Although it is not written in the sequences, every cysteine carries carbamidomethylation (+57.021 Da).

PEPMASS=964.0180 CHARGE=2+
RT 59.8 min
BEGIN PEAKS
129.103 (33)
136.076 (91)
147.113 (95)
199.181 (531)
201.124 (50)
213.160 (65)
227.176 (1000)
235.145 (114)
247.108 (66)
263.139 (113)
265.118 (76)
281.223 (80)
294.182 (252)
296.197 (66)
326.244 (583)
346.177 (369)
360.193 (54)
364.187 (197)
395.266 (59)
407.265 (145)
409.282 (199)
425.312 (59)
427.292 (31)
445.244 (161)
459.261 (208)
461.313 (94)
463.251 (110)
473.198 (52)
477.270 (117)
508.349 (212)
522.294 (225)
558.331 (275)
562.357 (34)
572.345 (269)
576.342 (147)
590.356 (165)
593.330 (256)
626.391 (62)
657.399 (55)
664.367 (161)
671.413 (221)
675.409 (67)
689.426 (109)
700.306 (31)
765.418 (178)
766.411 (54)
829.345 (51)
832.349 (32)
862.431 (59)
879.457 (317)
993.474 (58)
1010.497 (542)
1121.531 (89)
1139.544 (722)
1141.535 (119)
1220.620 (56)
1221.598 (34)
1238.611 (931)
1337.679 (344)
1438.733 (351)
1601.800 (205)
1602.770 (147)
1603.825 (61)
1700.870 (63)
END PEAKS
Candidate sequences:
#1 LIVYTVVEMNTAADIFK | 0.99
Chemical formula: C89H143N19O26S
Calculated mass: 1926.0172 Da
Matched intensity: 78%
Source protein: Cohesin subunit SA-2 (STAG2, Q8N3U4)
Location: 871-887
Fragment ions: b2 (227.176); y11 (1238.611); y10 (1139.544); b3 (326.244); y9 (1010.497); a2 (199.181); internal VYT-H2O (346.177); y13 (1438.733); y12 (1337.679); y8 (879.457); b5-H2O (572.345); y5 (593.330); y2 (294.182); y4 (522.294); b6-H2O (671.413); y14 (1601.800); internal VYT (364.187); y7 (765.418); b5 (590.356); y6 (664.367); y3 (407.265); internal IVYT (477.270); internal VY-CO (235.145); internal VY (263.139); b6 (689.426); y1 (147.113); immonium Y (136.076); y10-H2O (1121.531); internal YT (265.118); internal YT-H2O (247.108); internal IV (213.160); y15 (1700.870); y8-NH3 (862.431); y9-NH3 (993.474); internal TV (201.124); a5 (562.357); y1-H2O (129.103)

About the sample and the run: Sample origin: Homo sapiens. Digestion protease: trypsin. Peptide fragmentation: HCD.